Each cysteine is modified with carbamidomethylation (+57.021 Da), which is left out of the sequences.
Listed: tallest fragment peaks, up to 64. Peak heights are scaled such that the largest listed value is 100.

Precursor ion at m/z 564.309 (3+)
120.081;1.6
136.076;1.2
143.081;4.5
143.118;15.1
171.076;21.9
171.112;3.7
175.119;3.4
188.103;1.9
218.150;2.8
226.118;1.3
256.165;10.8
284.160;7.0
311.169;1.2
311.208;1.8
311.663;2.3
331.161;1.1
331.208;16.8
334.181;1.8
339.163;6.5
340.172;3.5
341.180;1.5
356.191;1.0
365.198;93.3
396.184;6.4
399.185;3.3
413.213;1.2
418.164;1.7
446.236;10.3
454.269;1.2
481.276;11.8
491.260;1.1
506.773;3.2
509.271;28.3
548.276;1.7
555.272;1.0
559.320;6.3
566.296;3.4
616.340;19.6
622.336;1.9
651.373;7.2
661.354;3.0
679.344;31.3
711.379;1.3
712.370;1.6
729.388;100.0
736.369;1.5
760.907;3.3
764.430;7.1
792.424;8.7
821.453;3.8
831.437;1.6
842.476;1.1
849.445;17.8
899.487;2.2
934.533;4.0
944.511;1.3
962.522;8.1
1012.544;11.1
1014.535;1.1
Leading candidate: GLP(+15.99)GPAGLP(+15.99)GIP(+15.99)GIDGVR, 0.90
Molecular formula: C74H123N21O24 | Intensity explained: 87% | Bond coverage: 14 of 17 | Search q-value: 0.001 | Species: Rattus norvegicus
Annotation: 729.388 is y7; 365.198 is y7^2; 509.271 is b6; 171.076 is internal P(+15.99)G; 616.340 is y6; 849.445 is b10; 331.208 is y3; 143.118 is a2; 481.276 is a6; 1012.544 is y10; 256.165 is a3; 446.236 is y4; 792.424 is b9; 962.522 is b11; 764.430 is a9; 284.160 is b3; 339.163 is internal P(+15.99)GPA; 396.184 is internal P(+15.99)GPAG; 559.320 is y5; 143.081 is internal P(+15.99)G-CO; 934.533 is a11; 821.453 is a10; 171.112 is b2; 566.296 is b7; 175.119 is y1; 399.185 is internal P(+15.99)GID; 760.907 is y16^2; 506.773 is y10^2; 899.487 is y9; 548.276 is b7-H2O; 831.437 is b10-H2O; 712.370 is y7-NH3; 341.180 is b4; 226.118 is internal GPA; 944.511 is b11-H2O; 711.379 is y7-H2O; 491.260 is b6-H2O; 842.476 is y8; 356.191 is y7-H2O^2

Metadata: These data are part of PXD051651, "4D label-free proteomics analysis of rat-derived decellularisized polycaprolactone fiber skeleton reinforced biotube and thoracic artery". Species sampled: Rattus norvegicus. Sample details: material: decellularized polycaprolactone fiber reinforced biotube. Proteolytic enzyme: trypsin. Run on Orbitrap Fusion, fragmented with HCD.